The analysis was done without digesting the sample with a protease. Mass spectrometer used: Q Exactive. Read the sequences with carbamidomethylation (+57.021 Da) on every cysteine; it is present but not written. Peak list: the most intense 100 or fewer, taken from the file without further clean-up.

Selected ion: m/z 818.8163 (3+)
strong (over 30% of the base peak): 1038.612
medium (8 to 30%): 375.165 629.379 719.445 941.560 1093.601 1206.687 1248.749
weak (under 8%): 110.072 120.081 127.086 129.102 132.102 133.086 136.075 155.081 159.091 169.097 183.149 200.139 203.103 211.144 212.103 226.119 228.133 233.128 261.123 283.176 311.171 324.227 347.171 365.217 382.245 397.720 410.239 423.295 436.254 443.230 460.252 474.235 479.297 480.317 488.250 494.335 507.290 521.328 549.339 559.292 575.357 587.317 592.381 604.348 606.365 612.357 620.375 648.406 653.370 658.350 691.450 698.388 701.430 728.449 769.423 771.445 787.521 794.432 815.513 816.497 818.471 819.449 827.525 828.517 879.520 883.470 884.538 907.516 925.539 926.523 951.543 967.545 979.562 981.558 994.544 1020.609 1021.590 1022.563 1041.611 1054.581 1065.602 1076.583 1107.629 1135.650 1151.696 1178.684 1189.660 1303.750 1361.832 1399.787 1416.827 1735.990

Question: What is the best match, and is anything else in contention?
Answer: APAGPLIVPYNLPLPGGVVPRMLI (99%)

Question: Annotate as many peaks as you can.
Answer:
127.086 → int. GP-CO
132.102 → y(1)
136.075 → imm(Y)
155.081 → int. GP
169.097 → b(2)
183.149 → int. PL-CO
200.139 → int. NL-CO
211.144 → int. PL
212.103 → int. PGG
226.119 → int. PAG
228.133 → int. NL
233.128 → int. PY-CO
261.123 → int. PY
311.171 → int. PGGV
324.227 → int. PLI
365.217 → int. PLPG
375.165 → int. PYN
410.239 → int. PGGVV
423.295 → int. PLIV
436.254 → int. PAGPL
474.235 → int. VPYN
479.297 → a(6)
488.250 → int. PYNL
507.290 → b(6)
549.339 → int. PAGPLI
592.381 → a(7)
612.357 → y(5)-NH3
620.375 → b(7)
629.379 → y(5)
691.450 → a(8)
698.388 → int. PYNLPL
701.430 → b(8)-H2O
719.445 → b(8)
728.449 → y(6)
816.497 → b(9)
884.538 → y(8)
941.560 → y(9)
979.562 → b(10)
1021.590 → y(10)-NH3
1038.612 → y(10)
1065.602 → a(11)
1076.583 → b(11)-NH3
1093.601 → b(11)
1151.696 → y(11)
1189.660 → b(12)-NH3
1206.687 → b(12)
1248.749 → y(12)
1303.750 → b(13)
1361.832 → y(13)
1399.787 → b(14)-NH3
1416.827 → b(14)
1735.990 → y(16)